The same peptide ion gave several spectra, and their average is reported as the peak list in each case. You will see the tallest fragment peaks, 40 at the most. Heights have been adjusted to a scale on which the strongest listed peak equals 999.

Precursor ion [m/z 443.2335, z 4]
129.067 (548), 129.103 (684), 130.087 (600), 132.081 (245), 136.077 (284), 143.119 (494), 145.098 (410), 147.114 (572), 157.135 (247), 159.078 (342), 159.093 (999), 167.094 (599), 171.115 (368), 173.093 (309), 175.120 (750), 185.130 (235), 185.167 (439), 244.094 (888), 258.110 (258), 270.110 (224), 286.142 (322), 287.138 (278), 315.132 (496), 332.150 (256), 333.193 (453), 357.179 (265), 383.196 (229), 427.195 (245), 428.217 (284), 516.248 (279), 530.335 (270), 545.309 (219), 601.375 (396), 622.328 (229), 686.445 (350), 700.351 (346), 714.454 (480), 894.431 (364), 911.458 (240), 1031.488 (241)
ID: LGADAVIVHHGY(cam)FWK
Certainty: 99%
Modifications: carbamidomethylation on Y12 | Elemental formula: C85H120N22O20 | Theoretical neutral mass: 1768.9049 Da | Explained intensity: 59% | Protein: GTP cyclohydrolase 1 type 2 homolog (ybgI, P0AFP6)
Matched peaks: y1+ at 147.11; y2+ at 333.19; y4+ at 700.35; y6+ at 894.43; y7+ at 1031.49; y7++ at 516.25; y9++ at 622.33; b2+ at 171.12; b4+ at 357.18; b5+ at 428.22; y1-H2O+ at 129.10; y1-NH3+ at 130.09; a2+ at 143.12; int(GA) at 129.07; int(GAD) at 244.09; int(ADA) at 258.11; int(DAV) at 286.14; int(GADA) at 315.13; int(HHG) at 332.15; imm(Y) at 136.08; imm(W) at 159.09

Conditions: The origin of the sample is Escherichia coli. Precursors were fragmented using HCD.